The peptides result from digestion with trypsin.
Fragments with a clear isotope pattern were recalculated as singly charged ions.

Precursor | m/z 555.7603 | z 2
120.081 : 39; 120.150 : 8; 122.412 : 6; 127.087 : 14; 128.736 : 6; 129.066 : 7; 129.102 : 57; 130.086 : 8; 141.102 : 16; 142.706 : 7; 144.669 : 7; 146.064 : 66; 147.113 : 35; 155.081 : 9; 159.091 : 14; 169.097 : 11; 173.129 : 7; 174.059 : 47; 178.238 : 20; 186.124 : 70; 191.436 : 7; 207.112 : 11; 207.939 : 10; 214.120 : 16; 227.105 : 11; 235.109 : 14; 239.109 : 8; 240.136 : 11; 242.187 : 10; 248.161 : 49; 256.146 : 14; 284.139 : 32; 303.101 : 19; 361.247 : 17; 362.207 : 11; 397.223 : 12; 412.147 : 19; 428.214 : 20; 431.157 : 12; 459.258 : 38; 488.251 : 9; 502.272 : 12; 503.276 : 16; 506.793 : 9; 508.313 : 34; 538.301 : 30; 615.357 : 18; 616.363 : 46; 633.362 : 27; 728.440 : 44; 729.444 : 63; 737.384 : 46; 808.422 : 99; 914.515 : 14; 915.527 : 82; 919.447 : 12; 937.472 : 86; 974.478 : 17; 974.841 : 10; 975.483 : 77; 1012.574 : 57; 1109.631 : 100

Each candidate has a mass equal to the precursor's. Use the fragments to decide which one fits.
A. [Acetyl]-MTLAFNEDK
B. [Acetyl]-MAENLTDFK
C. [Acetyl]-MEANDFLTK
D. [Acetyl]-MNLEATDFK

Answer: C

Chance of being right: 99%
Ion assignments: 120.081: F immonium, 129.102: y(1)-H2O, 130.086: y(1)-NH3, 146.064: a(1), 147.113: y(1), 174.059: b(1), 248.161: y(2), 303.101: b(2), 361.247: y(3), 362.207: int(FLT), 508.313: y(4), 737.384: y(6), 808.422: y(7), 919.447: y(8)-H2O, 937.472: y(8)